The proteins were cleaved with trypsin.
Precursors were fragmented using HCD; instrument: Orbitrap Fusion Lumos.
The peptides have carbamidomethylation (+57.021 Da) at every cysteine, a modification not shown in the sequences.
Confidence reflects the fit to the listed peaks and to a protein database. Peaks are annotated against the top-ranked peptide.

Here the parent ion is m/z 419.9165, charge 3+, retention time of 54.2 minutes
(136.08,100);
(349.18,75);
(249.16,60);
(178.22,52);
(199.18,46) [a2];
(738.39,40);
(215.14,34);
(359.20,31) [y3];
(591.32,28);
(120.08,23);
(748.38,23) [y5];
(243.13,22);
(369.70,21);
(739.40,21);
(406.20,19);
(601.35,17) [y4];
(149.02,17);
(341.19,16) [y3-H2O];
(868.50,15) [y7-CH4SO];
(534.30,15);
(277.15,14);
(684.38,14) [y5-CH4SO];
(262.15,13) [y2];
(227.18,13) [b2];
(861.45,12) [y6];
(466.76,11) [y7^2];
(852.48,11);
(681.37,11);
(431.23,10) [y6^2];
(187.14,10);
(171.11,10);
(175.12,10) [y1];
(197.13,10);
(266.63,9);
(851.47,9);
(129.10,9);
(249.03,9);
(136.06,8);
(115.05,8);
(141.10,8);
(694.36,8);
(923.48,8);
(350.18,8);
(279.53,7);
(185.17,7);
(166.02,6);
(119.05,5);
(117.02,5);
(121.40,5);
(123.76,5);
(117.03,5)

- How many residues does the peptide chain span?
  10 residues long.

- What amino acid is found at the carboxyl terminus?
  Arginine, i.e. R.

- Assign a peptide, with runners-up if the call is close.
  LIVALM[Oxidation]K[GG]PSR
Confidence in the match: firm, 99%